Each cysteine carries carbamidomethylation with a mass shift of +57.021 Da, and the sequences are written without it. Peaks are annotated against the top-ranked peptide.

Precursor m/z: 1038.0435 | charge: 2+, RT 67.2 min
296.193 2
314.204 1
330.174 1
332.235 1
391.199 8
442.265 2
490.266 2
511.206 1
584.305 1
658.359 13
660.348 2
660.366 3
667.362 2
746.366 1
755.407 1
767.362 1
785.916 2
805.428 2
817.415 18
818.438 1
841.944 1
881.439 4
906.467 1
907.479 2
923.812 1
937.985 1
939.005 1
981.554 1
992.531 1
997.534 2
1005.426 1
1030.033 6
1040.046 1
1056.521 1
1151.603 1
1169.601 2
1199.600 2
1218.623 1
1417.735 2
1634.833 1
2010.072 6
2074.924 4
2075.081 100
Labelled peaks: y3 +PM[+15.9949]K = 391.199, y4 +V = 490.266, y6 +PA = 658.359, y7 +F = 805.428, y8 +T = 906.467, y15++ = 817.415, y16++ +Q = 881.439, y17++ +L = 937.985, b3 +ISL = 314.204, b4 +Q = 442.265, b11 = 1169.601, b13 +TF = 1417.735, b3-H2O = 296.193, b11-H2O = 1151.603, precursor = 2075.081
Top candidate: ISLQPQSSQTVTFPAVPM[+15.9949]K
Confidence: 90%
PTMs: oxidation on M18
Elemental formula: C92H151N23O29S
Monoisotopic mass: 2074.0769 Da
Bond coverage: 8 of 18
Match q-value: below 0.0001
Protein match: Complement C4-B isoform X1 (c4b, A0A6P6R371)
Residues: 872-890

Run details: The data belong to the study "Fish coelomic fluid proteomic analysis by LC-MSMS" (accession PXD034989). Proteins were subjected to digestion with trypsin. Analysis was carried out on timsTOF Pro.